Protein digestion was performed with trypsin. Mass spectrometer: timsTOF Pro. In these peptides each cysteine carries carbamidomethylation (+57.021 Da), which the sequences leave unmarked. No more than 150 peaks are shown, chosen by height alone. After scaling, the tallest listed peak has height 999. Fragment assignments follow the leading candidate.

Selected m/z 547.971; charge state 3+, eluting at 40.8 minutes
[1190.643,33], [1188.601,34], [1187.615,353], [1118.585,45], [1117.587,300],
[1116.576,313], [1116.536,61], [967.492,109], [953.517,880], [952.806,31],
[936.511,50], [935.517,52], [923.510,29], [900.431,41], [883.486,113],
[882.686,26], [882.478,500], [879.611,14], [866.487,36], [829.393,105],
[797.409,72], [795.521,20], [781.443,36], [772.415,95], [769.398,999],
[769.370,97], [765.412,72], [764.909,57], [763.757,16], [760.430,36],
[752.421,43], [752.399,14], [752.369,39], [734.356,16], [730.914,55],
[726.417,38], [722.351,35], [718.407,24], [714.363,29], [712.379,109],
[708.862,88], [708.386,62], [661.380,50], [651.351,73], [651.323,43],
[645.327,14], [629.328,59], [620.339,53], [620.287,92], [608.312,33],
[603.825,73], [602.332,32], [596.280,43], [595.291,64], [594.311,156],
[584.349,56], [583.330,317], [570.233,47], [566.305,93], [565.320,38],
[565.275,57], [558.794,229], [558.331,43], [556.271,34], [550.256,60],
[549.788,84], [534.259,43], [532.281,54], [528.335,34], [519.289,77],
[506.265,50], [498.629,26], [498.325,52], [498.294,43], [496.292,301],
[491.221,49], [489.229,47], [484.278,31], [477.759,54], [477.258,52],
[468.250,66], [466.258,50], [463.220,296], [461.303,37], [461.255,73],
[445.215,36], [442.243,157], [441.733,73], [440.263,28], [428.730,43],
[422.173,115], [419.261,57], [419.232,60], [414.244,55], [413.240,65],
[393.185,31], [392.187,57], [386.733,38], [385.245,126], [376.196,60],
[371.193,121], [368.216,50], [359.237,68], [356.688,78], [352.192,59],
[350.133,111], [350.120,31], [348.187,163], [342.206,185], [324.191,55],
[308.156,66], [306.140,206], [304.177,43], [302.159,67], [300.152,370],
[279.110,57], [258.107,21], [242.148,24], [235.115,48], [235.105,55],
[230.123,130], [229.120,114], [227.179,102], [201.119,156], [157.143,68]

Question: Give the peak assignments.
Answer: y3+ 359.24; y4+ 496.29; y5+ 583.33; y6+ 712.38; y6++ 356.69; y7+ 769.40; y8+ 882.48; y9+ 953.52; y9++ 477.26; y10+ 1116.58; y10++ 558.79; y11+ 1187.62; y11++ 594.31; y14++ 764.91; b2+ 227.18; b3+ 342.21; b7+ 760.43; y5-H2O+ 565.32; y5-NH3+ 566.31; y7-NH3+ 752.37; y7-H2O++ 376.20; y9-H2O+ 935.52; y9-H2O++ 468.25; y10-H2O++ 549.79; b3-H2O+ 324.19; int(LD) 229.12; int(AY) 235.11; int(ALG) 242.15; int(DIA) 300.15; int(ALGE) 371.19; int(LDIA) 413.24; int(IAYA) 419.23; int(DIAY) 463.22; y9++ isotope 477.76; y14++ isotope 765.41; y8+ isotope 883.49; y10+ isotope 1117.59; y10+ 2nd isotope 1118.59

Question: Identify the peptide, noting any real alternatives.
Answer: LLDIAYALGESHALR, probability 99%

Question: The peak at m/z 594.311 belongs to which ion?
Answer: The ion at m/z 594.311 is y11++, corresponding to the last 11 residues (AYALGESHALR), charge 2+.

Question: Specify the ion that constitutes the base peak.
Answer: m/z 769.398 = y7+; the last 7 residues (GESHALR), charge 1+.

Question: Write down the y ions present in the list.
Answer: y3, y4, y5, y6, y7, y8, y9, y10, y11 and y14.

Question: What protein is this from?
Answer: TIGR02301 family protein (CCNA_03486, A0A0H3CF25), residues 32 to 46.